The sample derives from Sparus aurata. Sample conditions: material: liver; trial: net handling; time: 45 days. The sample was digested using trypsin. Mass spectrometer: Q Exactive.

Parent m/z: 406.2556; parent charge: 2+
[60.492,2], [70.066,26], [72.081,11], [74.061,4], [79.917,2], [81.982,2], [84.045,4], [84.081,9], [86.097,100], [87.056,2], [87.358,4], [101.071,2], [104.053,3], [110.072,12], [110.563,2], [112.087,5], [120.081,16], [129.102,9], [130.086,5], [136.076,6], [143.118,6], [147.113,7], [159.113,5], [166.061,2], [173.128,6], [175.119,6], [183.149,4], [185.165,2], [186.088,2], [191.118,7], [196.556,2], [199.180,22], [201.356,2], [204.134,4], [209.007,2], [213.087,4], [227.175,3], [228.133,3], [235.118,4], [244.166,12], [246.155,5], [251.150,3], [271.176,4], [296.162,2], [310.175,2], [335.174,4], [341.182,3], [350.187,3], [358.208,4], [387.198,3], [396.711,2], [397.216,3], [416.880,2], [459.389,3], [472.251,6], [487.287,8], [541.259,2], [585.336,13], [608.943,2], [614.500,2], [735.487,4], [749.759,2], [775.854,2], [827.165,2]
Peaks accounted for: y1 147.11, y2 244.17, y3 358.21, y4 472.25, y5 585.34, b2 227.18, y1-H2O 129.10, y1-NH3 130.09, y3-NH3 341.18, a2 199.18, int LN 228.13, P immonium 70.07, K-NH3 immonium 84.08, L/I immonium 86.10, N immonium 87.06
Candidates, best first:
1. IILNNPK (prob. 98%)
Theoretical neutral mass: 810.4963 Da; Bond coverage: 5 of 6; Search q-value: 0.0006; Taxon: Sparus aurata